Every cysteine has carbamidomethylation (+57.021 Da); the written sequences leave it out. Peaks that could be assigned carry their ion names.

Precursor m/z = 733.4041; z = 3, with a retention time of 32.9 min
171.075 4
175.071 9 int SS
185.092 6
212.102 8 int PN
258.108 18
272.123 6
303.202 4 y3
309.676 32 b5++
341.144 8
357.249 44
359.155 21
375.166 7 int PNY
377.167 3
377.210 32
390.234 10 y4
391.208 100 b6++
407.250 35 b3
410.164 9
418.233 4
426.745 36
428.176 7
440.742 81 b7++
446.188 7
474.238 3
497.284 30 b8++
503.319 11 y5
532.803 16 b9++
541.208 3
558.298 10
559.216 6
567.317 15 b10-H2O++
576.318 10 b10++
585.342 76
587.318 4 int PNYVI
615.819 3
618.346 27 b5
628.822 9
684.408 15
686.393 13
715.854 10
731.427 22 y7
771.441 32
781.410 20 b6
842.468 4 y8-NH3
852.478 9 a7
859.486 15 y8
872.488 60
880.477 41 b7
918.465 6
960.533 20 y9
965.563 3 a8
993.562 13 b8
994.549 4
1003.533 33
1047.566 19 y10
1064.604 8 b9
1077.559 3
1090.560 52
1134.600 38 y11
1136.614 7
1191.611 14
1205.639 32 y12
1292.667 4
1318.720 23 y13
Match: RIHPNYVIASSTQIDLSGVK
Certainty: secure
Other possibilities: n/a
Chemical formula: C97H160N28O30; Calculated monoisotopic mass: 2197.1855 Da; Precursor error: +2.3 ppm; Intensity explained: 54%; Cleavages seen: 13 of 19; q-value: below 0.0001; Protein match: Large ribosomal subunit protein eL6 (NEZAVI_LOCUS12975, A0A9P0HM39); Position in protein: 164-183; Organism: Nezara viridula; Order not shown by the fragments: R1-H3, P4-N5, I14-D15, G18-K20

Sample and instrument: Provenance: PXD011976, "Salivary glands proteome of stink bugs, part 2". Organism of origin: Nezara viridula. Sample conditions: material: salivary glands; sex and stage: mature female; extract: soluble protein extract, trypsin digest. Digestion protease: trypsin. MS instrument: Q Exactive Plus.